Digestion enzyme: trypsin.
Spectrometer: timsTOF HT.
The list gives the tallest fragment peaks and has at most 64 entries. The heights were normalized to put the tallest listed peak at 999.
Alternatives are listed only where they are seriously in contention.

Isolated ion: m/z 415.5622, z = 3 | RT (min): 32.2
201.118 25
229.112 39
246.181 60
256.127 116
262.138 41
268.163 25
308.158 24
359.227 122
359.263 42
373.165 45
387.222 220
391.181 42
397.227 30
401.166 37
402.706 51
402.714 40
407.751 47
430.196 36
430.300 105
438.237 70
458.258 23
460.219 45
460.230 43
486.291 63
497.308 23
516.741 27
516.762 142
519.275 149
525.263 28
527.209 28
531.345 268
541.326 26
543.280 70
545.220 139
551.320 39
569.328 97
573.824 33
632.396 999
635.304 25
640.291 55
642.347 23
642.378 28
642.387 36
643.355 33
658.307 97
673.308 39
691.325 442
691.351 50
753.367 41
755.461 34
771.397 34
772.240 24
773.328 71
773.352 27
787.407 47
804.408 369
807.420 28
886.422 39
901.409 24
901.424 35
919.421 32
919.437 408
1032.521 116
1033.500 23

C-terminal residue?
Lysine (K).

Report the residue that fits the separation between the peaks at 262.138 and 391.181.
The observed gap, 129.043, agrees with the residue mass of glutamate (E), 129.043.

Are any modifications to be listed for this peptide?
No.

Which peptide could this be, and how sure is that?
VILDLGDKEDK
Chance of being right: 99%

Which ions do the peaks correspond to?
691.325: y6
919.437: y8
804.408: y7
519.275: y4
516.762: y9^2
1032.521: y9
402.706: y7^2
373.165: y3-H2O
460.219: y8^2
391.181: y3
262.138: y2
673.308: y6-H2O
401.166: int DLGD
901.424: y8-H2O

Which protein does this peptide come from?
Ribonuclease PH (NEF87_002550, A0ABY6HS78), residues 176 to 186.

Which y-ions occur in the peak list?
y2, y3, y4, y6, y7, y8 and y9.

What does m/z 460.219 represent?
For m/z 460.219, the assignment is y8^2: the last 8 residues (DLGDKEDK), charge 2+.

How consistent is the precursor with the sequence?
The error is -1.0 ppm relative to the theoretical m/z of 415.5626.